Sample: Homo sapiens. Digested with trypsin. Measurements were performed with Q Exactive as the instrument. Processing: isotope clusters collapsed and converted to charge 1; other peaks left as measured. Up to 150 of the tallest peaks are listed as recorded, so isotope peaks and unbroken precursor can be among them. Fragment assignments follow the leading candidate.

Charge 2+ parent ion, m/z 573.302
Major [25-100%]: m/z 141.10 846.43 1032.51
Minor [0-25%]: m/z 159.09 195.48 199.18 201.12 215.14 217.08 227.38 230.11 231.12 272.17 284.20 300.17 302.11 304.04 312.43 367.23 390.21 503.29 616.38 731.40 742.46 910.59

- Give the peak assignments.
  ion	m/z
y3	390.21
y4	503.29
y5	616.38
y6	731.40
y7	846.43
y8	1032.51
b2	300.17
a2	272.17
int IT	215.14
int WD	302.11
imm. W	159.09

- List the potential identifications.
    IWDDIITNR | 99%

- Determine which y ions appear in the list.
  y3, y4, y5, y6, y7 and y8.

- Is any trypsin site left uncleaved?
  Zero missed sites.

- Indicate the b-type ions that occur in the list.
  b2.